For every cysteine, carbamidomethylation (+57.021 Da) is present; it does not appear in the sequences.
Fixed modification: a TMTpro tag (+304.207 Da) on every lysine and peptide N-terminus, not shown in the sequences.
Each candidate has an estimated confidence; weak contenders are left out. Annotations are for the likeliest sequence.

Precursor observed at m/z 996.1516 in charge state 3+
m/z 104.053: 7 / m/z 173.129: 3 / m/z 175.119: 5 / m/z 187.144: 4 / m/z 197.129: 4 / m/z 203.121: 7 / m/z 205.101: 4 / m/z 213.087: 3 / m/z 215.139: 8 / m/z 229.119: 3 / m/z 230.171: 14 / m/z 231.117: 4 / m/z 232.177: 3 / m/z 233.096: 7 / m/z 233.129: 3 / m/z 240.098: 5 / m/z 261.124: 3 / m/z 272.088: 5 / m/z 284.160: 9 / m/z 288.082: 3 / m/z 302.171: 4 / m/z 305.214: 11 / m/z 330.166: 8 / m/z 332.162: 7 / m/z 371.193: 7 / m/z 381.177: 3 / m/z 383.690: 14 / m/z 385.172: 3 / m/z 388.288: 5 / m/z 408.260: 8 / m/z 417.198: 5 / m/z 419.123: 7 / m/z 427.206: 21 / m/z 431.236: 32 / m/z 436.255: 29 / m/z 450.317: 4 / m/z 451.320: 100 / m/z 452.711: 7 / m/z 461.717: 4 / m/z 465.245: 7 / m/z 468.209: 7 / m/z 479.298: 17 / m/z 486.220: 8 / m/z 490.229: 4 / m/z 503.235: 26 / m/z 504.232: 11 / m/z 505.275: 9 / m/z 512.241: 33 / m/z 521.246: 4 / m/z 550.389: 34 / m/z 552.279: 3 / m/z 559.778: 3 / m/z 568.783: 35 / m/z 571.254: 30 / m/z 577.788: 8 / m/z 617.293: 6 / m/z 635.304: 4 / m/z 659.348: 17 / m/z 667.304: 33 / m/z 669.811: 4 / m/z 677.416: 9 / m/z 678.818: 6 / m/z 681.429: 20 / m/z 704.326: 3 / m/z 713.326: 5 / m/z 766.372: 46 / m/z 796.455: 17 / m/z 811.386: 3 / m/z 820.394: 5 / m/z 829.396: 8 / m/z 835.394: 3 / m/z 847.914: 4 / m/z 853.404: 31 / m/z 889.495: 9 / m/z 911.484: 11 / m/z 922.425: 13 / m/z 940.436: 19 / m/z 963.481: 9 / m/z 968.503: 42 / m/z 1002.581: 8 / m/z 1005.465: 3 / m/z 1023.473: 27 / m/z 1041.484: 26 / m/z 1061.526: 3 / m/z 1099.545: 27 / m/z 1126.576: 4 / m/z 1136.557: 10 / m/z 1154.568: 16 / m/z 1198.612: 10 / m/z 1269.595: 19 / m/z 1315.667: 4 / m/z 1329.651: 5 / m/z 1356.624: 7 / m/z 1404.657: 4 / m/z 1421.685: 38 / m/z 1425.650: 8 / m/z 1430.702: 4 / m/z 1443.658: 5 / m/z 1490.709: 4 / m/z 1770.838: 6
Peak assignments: y1 = 451.320 | y2 = 550.389 | y3 = 681.429 | y4 = 796.455 | y5 = 911.484 | y6 = 968.503 | y7 = 1099.545 | y8 = 1198.612 | y9 = 1329.651 | y10 = 1430.702 | b1 = 465.245 | b2 = 552.279 | b3 = 667.304 | b4 = 766.372 | b5 = 853.404 | b6 = 940.436 | b7 = 1041.484 | b8 = 1154.568 | b9 = 1269.595 | b10 = 1356.624 | b11 = 1443.658 | b5-H2O = 835.394 | b6-H2O = 922.425 | b7-H2O = 1023.473 | b8-H2O = 1136.557 | b11-H2O = 1425.650 | a8 = 1126.576 | int. TI-CO = 187.144 | int. TI-H2O = 197.129 | int. MV-CO = 203.121 | int. TM-CO = 205.101 | int. TI = 215.139 | int. ID = 229.119 | int. MV = 231.117 | int. TM = 233.096 | int. STI-H2O = 284.160 | int. GDD = 288.082 | int. STI = 302.171 | int. TID = 330.166 | int. TMV = 332.162 | int. STID = 417.198 | int. MGDD = 419.123 | M immonium = 104.053 | intact tag = 305.214
Match: CSDVSSTIDSSLTMVMGDDMVK
Match probability: 0.99
Modifications: only the fixed ones

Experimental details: The sample was taken from Arabidopsis thaliana. Sample details: material: seedlings; medium: MS solid medium. The proteins were cleaved with trypsin. The fragmentation method was HCD, and the measurements were made on Q Exactive HF.